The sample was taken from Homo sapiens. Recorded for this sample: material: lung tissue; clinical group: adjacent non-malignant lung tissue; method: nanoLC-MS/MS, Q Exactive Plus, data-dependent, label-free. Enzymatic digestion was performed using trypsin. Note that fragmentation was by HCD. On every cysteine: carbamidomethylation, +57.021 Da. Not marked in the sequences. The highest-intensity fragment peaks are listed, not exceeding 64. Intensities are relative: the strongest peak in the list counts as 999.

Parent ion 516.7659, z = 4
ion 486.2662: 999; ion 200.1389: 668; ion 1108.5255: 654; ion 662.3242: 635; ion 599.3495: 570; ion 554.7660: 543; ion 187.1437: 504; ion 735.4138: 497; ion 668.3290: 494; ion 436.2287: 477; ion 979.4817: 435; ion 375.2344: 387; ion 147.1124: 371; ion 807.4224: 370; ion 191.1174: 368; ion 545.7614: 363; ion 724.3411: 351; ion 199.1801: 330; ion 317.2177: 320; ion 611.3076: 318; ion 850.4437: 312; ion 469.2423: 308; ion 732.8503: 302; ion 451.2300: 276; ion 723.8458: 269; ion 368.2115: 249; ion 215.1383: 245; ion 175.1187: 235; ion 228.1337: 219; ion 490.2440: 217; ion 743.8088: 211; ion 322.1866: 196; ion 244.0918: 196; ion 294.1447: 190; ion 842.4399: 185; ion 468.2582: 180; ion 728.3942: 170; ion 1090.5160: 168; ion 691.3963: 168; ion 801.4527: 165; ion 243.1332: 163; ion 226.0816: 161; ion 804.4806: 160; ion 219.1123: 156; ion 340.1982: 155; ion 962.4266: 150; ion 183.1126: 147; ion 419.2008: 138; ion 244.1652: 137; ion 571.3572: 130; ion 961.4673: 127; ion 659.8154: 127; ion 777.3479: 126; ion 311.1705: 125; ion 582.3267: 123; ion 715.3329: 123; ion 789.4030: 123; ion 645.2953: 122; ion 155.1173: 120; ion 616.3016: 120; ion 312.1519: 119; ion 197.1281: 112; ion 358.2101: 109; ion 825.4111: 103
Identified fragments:
- y1, 147.1124
- b2-NH3, 183.1126
- b2, 200.1389
- int IE-CO, 215.1383
- int EN-H2O, 226.0816
- int NI, 228.1337
- int IE, 243.1332
- int EN, 244.0918
- y3, 317.2177
- b4-H2O, 340.1982
- b4, 358.2101
- y6++, 368.2115
- int DFR, 419.2008
- b5-H2O, 468.2582
- b5-NH3, 469.2423
- b5, 486.2662
- y8++, 490.2440
- y9-H2O++, 545.7614
- y9++, 554.7660
- a6, 571.3572
- b6-NH3, 582.3267
- b6, 599.3495
- y10++, 611.3076
- y11-NH3++, 659.8154
- y11++, 668.3290
- y12-H2O++, 723.8458
- y12-NH3++, 724.3411
- b7, 728.3942
- y12++, 732.8503
- y6, 735.4138
- b8-NH3, 825.4111
- b8, 842.4399
- y7, 850.4437
- y8-H2O, 961.4673
- y8, 979.4817
- y9-H2O, 1090.5160
- y9, 1108.5255
Best match: KAGTQIENIEEDFRDGLK picked at isotope +1, probability 90%
Mods: none
Formula: C88H143N25O32
Explained intensity: 64%
Species: Homo sapiens
Residues whose order the peaks leave open: K1-A2, G3-T4, F13-D15, G16-L17